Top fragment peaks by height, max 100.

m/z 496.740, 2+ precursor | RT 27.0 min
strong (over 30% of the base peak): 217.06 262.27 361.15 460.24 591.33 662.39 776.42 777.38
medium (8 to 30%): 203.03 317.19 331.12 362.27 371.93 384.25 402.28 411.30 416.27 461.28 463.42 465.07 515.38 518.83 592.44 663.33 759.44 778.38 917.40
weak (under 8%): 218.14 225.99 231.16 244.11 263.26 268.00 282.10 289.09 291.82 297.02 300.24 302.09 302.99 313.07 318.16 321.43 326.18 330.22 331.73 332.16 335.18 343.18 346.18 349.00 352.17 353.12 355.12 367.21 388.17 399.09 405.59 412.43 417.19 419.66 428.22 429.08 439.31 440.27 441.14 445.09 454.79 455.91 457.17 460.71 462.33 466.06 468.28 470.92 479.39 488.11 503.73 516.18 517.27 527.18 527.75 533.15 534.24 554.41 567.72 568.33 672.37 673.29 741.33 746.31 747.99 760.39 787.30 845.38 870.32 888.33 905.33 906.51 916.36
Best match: SENAMVVDK 99%
Modified residues: none
Molecular formula: C40H69N11O16S
Calculated mass: 991.4644 Da
Backbone bonds with an ion: 6 of 8
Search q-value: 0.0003
Neutral mass: 991.465 Da
Residues whose order the peaks leave open: S1-E2, D8-K9
What each peak is: b2 = 217.06 | y2-H2O = 244.11 | y2 = 262.27 | b3-H2O = 313.07 | b3 = 331.12 | y3-H2O = 343.18 | y3 = 361.15 | y3 M+1 = 362.27 | b4-H2O = 384.25 | b4 = 402.28 | y4 = 460.24 | b5 = 533.15 | y5 = 591.33 | y5 M+1 = 592.44 | y6 = 662.39 | y6 M+1 = 663.33 | y7-NH3 = 759.44 | y7-NH3 M+1 = 760.39 | y7 = 776.42 | y7 M+1 = 777.38

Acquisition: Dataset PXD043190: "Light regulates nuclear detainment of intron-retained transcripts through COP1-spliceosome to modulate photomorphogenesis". The sample was obtained from Arabidopsis thaliana. Immunoprecipitation of tagged DCS proteins, on-bead Lys-C/trypsin digestion, StageTip cleanup; Easy-nLC 1200 with a 35 cm C18 column, 75 min gradient; Orbitrap Eclipse DDA with HCD fragmentation and ion-trap MS2. Recorded for this sample: genotype: DCS6 overexpression (YFP tag); treatment: immunoprecipitation bait DCS6 (YFP tag). The digest was prepared with trypsin. Acquired with HCD fragmentation. MS2 resolution: low (0.5 m/z tolerance).